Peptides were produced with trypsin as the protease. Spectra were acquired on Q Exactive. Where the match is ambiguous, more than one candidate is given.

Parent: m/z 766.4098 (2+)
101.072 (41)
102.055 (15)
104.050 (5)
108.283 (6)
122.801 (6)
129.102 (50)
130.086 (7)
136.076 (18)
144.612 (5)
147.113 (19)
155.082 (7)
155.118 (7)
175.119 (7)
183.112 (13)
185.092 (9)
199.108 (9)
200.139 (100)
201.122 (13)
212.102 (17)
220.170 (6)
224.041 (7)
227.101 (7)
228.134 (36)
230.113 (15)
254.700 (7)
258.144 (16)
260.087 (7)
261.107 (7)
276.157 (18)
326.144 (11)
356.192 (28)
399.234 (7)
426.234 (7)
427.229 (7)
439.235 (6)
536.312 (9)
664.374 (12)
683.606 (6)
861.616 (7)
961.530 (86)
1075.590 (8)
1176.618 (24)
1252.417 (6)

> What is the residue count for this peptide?
The peptide is 13 residues long.

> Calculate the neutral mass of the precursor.
It is 1530.805 Da, since (m/z − 1.00728) × 2 gives that value.

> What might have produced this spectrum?
NLQTNPSIQFLEK (99%)

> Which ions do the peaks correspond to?
101.072 -> imm(Q) | 102.055 -> imm(E) | 129.102 -> y(1)-H2O | 130.086 -> y(1)-NH3 | 147.113 -> y(1) | 183.112 -> internal SI-H2O | 185.092 -> internal PS | 200.139 -> a(2) | 201.122 -> internal SI | 212.102 -> internal NP | 228.134 -> b(2) | 230.113 -> internal QT | 258.144 -> y(2)-H2O | 276.157 -> y(2) | 356.192 -> b(3) | 426.234 -> internal PSIQ | 439.235 -> b(4)-H2O | 536.312 -> y(4) | 664.374 -> y(5) | 961.530 -> y(8) | 1075.590 -> y(9) | 1176.618 -> y(10)

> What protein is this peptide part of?
HTH-type transcriptional regulator SinR (sinR, P06533), residues 37 to 49.

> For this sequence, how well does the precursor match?
The theoretical value, m/z 766.4094, yields a relative error of +0.5 ppm.

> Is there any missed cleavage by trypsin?
Zero.